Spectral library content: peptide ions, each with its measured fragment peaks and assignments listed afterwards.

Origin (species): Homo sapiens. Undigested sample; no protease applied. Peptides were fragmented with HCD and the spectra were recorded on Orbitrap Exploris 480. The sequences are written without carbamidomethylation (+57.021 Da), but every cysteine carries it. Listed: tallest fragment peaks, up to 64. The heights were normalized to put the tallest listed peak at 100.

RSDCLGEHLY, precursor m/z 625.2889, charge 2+
#1 110.071,100 [immonium H]
#2 115.087,2
#3 129.102,53
#4 130.050,2
#5 136.076,3 [immonium Y]
#6 155.081,2
#7 155.118,2
#8 182.082,3 [y1]
#9 186.124,3
#10 187.071,3 [int. GE]
#11 200.138,2
#12 209.092,3
#13 223.157,4 [int. HL-28]
#14 226.120,5
#15 226.154,3
#16 240.135,2
#17 251.151,8 [int. HL]
#18 256.002,3
#19 261.155,2
#20 267.107,2
#21 274.013,2
#22 283.174,3
#23 284.010,10
#24 295.166,7 [y2]
#25 324.128,3
#26 359.167,7 [b3]
#27 412.220,2
#28 432.225,5 [y3]
#29 455.204,5
#30 455.699,3
#31 464.210,44
#32 465.955,2
#33 469.200,6 [b8-18^2]
#34 469.697,6 [b8-17^2]
#35 478.207,92 [b8^2]
#36 478.287,2
#37 478.339,2
#38 479.962,2
#39 496.987,3
#40 507.970,6
#41 518.243,3
#42 519.193,4
#43 520.752,7
#44 527.235,3
#45 534.750,13 [b9^2]
#46 543.756,7
#47 544.245,2
#48 582.336,6
#49 597.336,2
#50 604.277,3
#51 607.333,6
#52 616.272,4
#53 632.281,6 [b5]
#54 689.303,13 [b6]
#55 690.297,2
#56 790.352,13 [a7]
#57 801.313,5
#58 818.347,93 [b7]
#59 818.528,2
#60 818.638,2
#61 826.388,2
#62 827.400,2
#63 927.408,6 [a8]
#64 955.407,23 [b8]
Conf.: 0.99

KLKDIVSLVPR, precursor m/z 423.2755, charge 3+
#1 112.075,2
#2 120.081,3
#3 121.076,2
#4 129.102,19
#5 147.102,3
#6 165.068,3
#7 172.108,2
#8 173.129,13 [int. SL-28]
#9 175.119,11 [y1]
#10 185.165,4
#11 197.164,4
#12 201.124,10 [int. SL]
#13 210.125,3
#14 211.127,3
#15 233.087,5
#16 234.090,7
#17 234.644,2 [b4-17^2]
#18 242.187,3 [b2]
#19 243.077,5
#20 255.145,19 [y2-17]
#21 261.667,5
#22 270.183,3
#23 272.172,35 [y2]
#24 277.189,11
#25 285.702,13
#26 292.693,3
#27 299.700,2 [b5^2]
#28 300.192,2 [int. IVS]
#29 304.212,2
#30 312.725,2
#31 326.723,24
#32 329.221,3
#33 335.237,33
#34 341.202,6
#35 354.212,2 [y3-17]
#36 357.214,6 [int. LKD]
#37 370.281,2 [b3]
#38 371.241,29 [y3]
#39 405.216,5
#40 413.735,8
#41 428.286,2
#42 442.303,3
#43 456.283,3 [int. KDIV]
#44 467.299,5 [b4-18]
#45 468.283,4 [b4-17]
#46 470.298,3 [int. LKDI]
#47 484.326,24 [y4]
#48 485.319,9
#49 522.328,2
#50 539.352,2
#51 541.367,5
#52 553.354,4 [y5-18]
#53 570.400,6 [a5]
#54 571.357,100 [y5]
#55 580.384,3 [b5-18]
#56 581.368,4 [b5-17]
#57 584.377,5
#58 598.393,13 [b5]
#59 670.423,7 [y6]
#60 685.425,3
#61 697.465,3 [b6]
#62 699.407,2
#63 784.495,3 [b7]
#64 898.542,4 [y8]
Conf.: 0.99

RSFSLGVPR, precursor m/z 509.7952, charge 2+
#1 110.071,6
#2 112.076,3
#3 112.087,14 [immonium R-17]
#4 114.055,3
#5 115.087,13
#6 116.071,3
#7 118.086,3
#8 120.081,5 [immonium F]
#9 125.071,3
#10 127.086,4
#11 127.124,5
#12 129.103,20
#13 130.050,3
#14 132.066,4
#15 140.082,12
#16 141.103,3
#17 147.101,9
#18 157.110,13 [y1-18]
#19 158.093,6 [y1-17]
#20 165.068,4
#21 172.109,3
#22 175.119,27 [y1]
#23 185.092,3
#24 187.120,6
#25 190.144,3
#26 199.120,6
#27 204.123,3
#28 212.140,6
#29 227.114,4 [b2-17]
#30 230.149,3
#31 255.145,53 [y2-17]
#32 264.181,4
#33 272.172,14 [y2]
#34 273.179,3
#35 315.202,3
#36 428.262,7 [y4]
#37 478.242,4 [b4]
#38 480.271,4
#39 481.311,3
#40 486.285,3
#41 491.304,20
#42 492.291,16
#43 492.772,3
#44 494.788,8
#45 500.312,4
#46 500.785,21 [parent-18^2]
#47 501.280,100 [parent-17^2]
#48 507.973,5
#49 541.347,5 [y5]
#50 591.328,3 [b5]
#51 628.377,9 [y6]
#52 631.317,6 [b6-17]
#53 648.349,21 [b6]
#54 702.396,7
#55 719.422,38 [a7]
#56 730.390,7 [b7-17]
#57 747.416,42 [b7]
#58 775.446,14 [y7]
#59 800.472,3
#60 816.469,3 [a8]
#61 844.467,8 [b8]
#62 862.481,37 [y8]
#63 872.464,3
#64 959.528,20
Conf.: 0.99